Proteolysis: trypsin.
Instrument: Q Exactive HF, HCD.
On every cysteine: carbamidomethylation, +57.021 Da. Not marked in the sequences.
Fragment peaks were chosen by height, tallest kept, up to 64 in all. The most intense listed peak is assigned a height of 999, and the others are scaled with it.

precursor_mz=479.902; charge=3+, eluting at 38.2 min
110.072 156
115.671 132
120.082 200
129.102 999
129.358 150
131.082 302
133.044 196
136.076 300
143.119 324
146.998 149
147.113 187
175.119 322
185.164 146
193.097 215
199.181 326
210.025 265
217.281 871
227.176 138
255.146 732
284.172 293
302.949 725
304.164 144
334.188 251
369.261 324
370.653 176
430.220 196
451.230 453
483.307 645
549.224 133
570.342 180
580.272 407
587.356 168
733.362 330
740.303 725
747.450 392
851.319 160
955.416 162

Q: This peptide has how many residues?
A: 11 residues.

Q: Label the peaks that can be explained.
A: 120.08 -> immonium F | 133.04 -> immonium C(cam) | 175.12 -> y1 | 304.16 -> y2 | 369.26 -> b3 | 370.65 -> y5²⁺ | 451.23 -> y3 | 483.31 -> b4 | 570.34 -> b5 | 580.27 -> y4 | 740.30 -> y5

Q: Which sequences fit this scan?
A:
1. RLVNSQCEFER [high]

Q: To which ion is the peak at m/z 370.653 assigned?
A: That's y5²⁺ at m/z 370.653, in other words the last 5 residues (CEFER), charge 2+.

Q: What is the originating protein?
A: Bromodomain-containing protein 7 (BRD7, Q9NPI1), residues 332 to 342.